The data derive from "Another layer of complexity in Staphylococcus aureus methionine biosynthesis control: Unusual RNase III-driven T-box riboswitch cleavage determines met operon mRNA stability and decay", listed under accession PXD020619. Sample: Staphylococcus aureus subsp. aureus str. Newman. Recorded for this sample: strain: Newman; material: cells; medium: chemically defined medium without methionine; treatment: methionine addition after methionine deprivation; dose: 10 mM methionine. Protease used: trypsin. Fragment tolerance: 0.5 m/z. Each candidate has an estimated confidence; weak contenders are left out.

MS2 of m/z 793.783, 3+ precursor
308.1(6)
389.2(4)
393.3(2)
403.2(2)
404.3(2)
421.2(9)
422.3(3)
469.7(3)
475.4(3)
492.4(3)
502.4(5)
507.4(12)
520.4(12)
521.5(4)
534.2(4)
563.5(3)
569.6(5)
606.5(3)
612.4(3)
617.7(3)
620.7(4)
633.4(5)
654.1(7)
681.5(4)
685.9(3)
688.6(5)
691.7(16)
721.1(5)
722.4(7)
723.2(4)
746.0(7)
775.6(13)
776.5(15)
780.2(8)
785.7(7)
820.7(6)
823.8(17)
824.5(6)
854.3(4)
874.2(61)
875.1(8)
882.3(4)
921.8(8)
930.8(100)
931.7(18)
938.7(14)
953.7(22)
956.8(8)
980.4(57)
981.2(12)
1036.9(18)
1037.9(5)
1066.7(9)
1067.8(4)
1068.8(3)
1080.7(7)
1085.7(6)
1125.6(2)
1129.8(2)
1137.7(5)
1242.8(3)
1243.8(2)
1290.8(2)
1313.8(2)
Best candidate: SGYLVITSDK(+8)GLAGAYSANVLK(+8)K(+8) - 99%
Bond coverage: 12 of 22; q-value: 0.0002; Organism: Staphylococcus aureus; Measured neutral mass: 2378.327 Da
Fragment assignments: 930.8 y(18)++ | 874.2 y(17)++ | 980.4 y(19)++ | 1036.9 y(20)++ | 823.8 y(16)++ | 691.7 y(20)+++ | 938.7 y(8) | 775.6 y(7) | 520.4 b(5) | 1066.7 y(10) | 421.2 b(4) | 921.8 y(18)-H2O++ or y(8)-NH3 | 780.2 y(15)++ | 688.6 y(6) | 569.6 y(11)++ | 502.4 b(5)-H2O | 633.4 b(6) | 1137.7 y(11) | 1067.8 y(10) isotope | 521.5 b(5) isotope | 1242.8 b(12) | 422.3 b(4) isotope | 1313.8 b(13) | 1243.8 b(12) isotope | 1129.8 b(11)